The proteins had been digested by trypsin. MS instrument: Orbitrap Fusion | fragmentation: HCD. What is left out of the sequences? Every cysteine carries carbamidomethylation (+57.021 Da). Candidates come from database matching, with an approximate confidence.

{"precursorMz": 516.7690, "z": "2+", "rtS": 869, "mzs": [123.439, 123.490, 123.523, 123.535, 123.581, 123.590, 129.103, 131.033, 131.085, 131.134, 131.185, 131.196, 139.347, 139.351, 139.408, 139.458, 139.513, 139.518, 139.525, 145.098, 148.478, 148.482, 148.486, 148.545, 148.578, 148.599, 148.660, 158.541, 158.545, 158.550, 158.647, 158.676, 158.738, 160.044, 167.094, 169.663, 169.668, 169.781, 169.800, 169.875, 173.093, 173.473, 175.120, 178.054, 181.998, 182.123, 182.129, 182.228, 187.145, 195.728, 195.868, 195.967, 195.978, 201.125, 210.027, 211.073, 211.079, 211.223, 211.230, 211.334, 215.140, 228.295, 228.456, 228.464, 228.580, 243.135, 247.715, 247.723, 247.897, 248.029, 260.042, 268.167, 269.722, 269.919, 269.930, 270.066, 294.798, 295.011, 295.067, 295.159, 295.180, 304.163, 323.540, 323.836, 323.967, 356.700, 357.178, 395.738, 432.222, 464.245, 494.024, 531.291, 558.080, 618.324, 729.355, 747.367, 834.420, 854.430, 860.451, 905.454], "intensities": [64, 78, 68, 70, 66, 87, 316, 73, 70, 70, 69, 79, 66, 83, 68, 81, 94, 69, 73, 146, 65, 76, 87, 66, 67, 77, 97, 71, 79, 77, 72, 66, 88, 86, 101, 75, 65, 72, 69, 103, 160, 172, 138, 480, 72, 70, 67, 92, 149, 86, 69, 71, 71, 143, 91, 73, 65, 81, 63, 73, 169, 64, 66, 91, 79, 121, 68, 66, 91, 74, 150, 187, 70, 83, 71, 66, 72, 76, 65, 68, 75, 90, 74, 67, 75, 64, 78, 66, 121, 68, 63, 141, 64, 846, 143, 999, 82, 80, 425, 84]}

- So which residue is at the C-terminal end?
  Arginine, written R.

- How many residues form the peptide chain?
  Residue count: 9.

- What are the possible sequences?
  ATIESVQER, firm

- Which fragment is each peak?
  y6	747.367
y5	618.324
y7	860.451
b3-H2O	268.167
b2	173.093
a2	145.098
y6-H2O	729.355
y4	531.291
y1	175.120
y3	432.222
y2	304.163
int(VQE)	357.178